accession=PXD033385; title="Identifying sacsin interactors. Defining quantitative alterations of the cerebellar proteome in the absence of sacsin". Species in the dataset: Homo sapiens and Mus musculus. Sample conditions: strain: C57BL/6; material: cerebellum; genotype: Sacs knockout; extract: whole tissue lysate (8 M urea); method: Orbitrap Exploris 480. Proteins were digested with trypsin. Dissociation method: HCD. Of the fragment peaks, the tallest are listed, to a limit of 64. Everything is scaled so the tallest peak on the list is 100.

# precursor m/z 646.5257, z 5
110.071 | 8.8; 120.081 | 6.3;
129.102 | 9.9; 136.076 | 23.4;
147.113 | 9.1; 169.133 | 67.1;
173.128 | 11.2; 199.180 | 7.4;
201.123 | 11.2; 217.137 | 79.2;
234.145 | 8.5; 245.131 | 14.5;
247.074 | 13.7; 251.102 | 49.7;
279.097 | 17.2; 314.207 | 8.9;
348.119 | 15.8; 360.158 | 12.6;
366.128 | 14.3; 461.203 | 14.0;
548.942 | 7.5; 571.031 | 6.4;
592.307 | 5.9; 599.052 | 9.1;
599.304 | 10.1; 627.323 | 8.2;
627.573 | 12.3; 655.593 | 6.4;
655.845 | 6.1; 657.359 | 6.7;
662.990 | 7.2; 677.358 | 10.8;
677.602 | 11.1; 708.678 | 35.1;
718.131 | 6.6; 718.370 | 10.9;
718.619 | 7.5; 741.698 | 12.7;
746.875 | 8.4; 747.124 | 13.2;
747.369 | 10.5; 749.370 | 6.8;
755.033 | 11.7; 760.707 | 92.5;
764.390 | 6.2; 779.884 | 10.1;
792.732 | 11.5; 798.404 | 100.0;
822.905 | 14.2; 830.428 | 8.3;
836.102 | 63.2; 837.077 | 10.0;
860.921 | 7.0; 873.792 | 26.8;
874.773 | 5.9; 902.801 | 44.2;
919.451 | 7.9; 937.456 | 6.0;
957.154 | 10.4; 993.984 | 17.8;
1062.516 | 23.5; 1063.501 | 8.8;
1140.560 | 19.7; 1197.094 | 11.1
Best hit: IMDYSLLLGVHNIDQQERERQAEGAQSK
Estimated confidence: fairly high, 90%
Close rivals: none in contention
Mods: none; Molecular formula: C136H222N42O47S; Monoisotopic mass: 3227.5993 Da; Precursor error: -2.2 ppm; Explained intensity: 70%; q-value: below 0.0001; Measured neutral mass: 3227.592 Da
Peaks accounted for:
  147.113 y1 +K
  234.145 y2 +S
  822.905 y14(2+)
  548.942 y14(3+)
  993.984 y17(2+) +NID
  662.990 y17(3+)
  1062.516 y18(2+) +H
  708.678 y18(3+)
  741.698 y19(3+) +V
  1140.560 y20(2+) +G
  760.707 y20(3+)
  1197.094 y21(2+) +L
  798.404 y21(3+)
  836.102 y22(3+) +L
  873.792 y23(3+) +L
  902.801 y24(3+) +S
  957.154 y25(3+) +Y
  245.131 b2 +IM
  360.158 b3 +D
  129.102 y1-H2O
  217.137 a2
  173.128 internal-SL-CO
  201.123 internal-SL
  247.074 internal-MD
  251.102 internal-YS
  279.097 internal-DY
  314.207 internal-SLL
  348.119 internal-DYS-H2O
  366.128 internal-DYS
  110.071 Imm-H
  136.076 Imm-Y